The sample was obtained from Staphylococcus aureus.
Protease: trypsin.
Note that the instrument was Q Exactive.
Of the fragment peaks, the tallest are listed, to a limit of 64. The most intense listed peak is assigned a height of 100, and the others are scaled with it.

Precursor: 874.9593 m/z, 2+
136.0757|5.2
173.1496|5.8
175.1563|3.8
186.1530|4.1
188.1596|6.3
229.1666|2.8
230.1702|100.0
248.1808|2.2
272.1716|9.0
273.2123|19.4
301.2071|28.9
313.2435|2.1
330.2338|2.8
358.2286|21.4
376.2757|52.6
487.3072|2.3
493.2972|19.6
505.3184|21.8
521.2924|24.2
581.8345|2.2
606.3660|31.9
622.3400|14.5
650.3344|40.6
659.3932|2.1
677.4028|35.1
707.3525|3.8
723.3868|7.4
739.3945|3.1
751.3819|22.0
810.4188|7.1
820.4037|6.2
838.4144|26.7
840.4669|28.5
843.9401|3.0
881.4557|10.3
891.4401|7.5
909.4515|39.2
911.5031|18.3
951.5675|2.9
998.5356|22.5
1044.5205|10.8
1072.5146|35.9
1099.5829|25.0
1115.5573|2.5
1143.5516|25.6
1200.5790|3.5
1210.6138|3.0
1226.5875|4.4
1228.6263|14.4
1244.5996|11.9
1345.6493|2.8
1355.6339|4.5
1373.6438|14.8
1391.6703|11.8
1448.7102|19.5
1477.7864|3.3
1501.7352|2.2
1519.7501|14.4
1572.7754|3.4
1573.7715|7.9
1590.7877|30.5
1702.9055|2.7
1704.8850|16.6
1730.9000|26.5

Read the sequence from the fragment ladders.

The neutral mass calculated from the precursor m/z 874.9593 and charge 2+ is 1747.904 Da.

y series, C-terminal residue first, counted from water plus a proton (19.018):
y1 376.2757: +357.2579 = K(+229.16)
y2 505.3184: +129.0427 = E
y3 606.3660: +101.0476 = T
y4 677.4028: +71.0368 = A
y5 840.4669: +163.0641 = Y
y6 911.5031: +71.0362 = A
y7 998.5356: +87.0325 = S
y8 1099.5829: +101.0473 = T
y9 1228.6263: +129.0434 = E
y11 1448.7102: +220.0839 = perhaps G + Y (order unknown)
Remainder from the last y ion to MH+: 300.20 = A with the terminal +229.16

b series, read from the N-terminus, starting from a proton (1.007):
b1 301.2071: +300.1998 = A with the terminal +229.16
b2 358.2286: +57.0215 = G
b3 521.2924: +163.0638 = Y
b4 650.3344: +129.0420 = E
b5 751.3819: +101.0475 = T
b6 838.4144: +87.0325 = S
b7 909.4515: +71.0371 = A
b8 1072.5146: +163.0631 = Y
b9 1143.5516: +71.0370 = A
b10 1244.5996: +101.0480 = T
b11 1373.6438: +129.0442 = E
From the last b ion up to MH+ less water: 357.26 = K(+229.16)

The matched peptide is (+229.16)-AGYETSAYATEK(+229.16), calculated mass 1747.903 Da.

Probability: 99%
Ion assignments: {"y1 +K(+229.16)": 376.28, "y2 +E": 505.32, "y3 +T": 606.37, "y4 +A": 677.40, "y5 +Y": 840.47, "y6 +A": 911.50, "y7 +S": 998.54, "y8 +T": 1099.58, "y9 +E": 1228.63, "y11 +GY": 1448.71, "b1 +(+229.16)-A": 301.21, "b2 +G": 358.23, "b3 +Y": 521.29, "b4 +E": 650.33, "b5 +T": 751.38, "b6 +S": 838.41, "b7 +A": 909.45, "b8 +Y": 1072.51, "b9 +A": 1143.55, "b10 +T": 1244.60, "b11 +E": 1373.64, "y2-H2O": 487.31, "y4-H2O": 659.39, "y9-H2O": 1210.61, "b6-H2O": 820.40, "b7-H2O": 891.44, "b10-H2O": 1226.59, "b11-H2O": 1355.63, "a1": 273.21, "a2": 330.23, "a3": 493.30, "a4": 622.34, "a5": 723.39, "a6": 810.42, "a7": 881.46, "a8": 1044.52, "a9": 1115.56, "a11": 1345.65, "Imm-Y": 136.08, "tag ion": 230.17}